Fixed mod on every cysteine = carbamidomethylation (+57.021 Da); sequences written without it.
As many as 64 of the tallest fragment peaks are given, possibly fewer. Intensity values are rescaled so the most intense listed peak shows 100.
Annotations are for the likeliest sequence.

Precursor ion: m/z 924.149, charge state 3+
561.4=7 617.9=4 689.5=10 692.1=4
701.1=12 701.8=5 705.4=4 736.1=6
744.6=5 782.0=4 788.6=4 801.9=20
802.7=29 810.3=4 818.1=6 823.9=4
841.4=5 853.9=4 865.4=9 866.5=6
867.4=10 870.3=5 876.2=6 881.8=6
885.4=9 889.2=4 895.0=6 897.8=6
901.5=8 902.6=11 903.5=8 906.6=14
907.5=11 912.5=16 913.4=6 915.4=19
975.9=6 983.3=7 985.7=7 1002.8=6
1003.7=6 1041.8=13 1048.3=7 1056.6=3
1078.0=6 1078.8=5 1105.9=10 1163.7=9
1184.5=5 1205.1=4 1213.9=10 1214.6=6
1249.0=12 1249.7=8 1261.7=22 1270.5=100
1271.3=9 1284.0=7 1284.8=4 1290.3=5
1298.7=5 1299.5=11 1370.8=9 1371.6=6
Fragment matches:
| m/z | ion |
|---|---|
| 561.4 | y5 |
| 689.5 | y6 +Q |
| 802.7 | y7 +L |
| 901.5 | y8 +V |
| 1002.8 | y9 +T |
| 701.1 | y13^2+ |
| 744.6 | y14^2+ +S |
| 1370.8 | b14 |
| 885.4 | b18^2+ |
| 1041.8 | b21^2+ +TVL |
| 1105.9 | b22^2+ +Q |
| 1213.9 | b24^2+ +DT |
| 1270.5 | b25^2+ +L |
| 1371.6 | b14 iso1 |
First choice: AEIGVIEGDKEAASPGLMTVLQDTLGR
Match probability: 0.90
Monoisotopic mass: 2769.4219 Da; Explained intensity: 39%; Bond coverage: 9 of 26; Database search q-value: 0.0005; From protein: Advillin (Avil, O88398); Location: 203-229; Protein's organism: Mus musculus

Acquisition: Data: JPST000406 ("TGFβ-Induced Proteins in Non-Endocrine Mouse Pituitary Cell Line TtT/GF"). Species of origin: Mus musculus. Conditions of this sample: strain: TtT/GF; material: cultured cells; silac mix: vehicle (light) and TGFβ (heavy); fraction: fraction 2. Protease used: trypsin. Mass spectrometer used: LTQ Orbitrap. Fragments were measured at unit resolution, so match them within 0.5 m/z.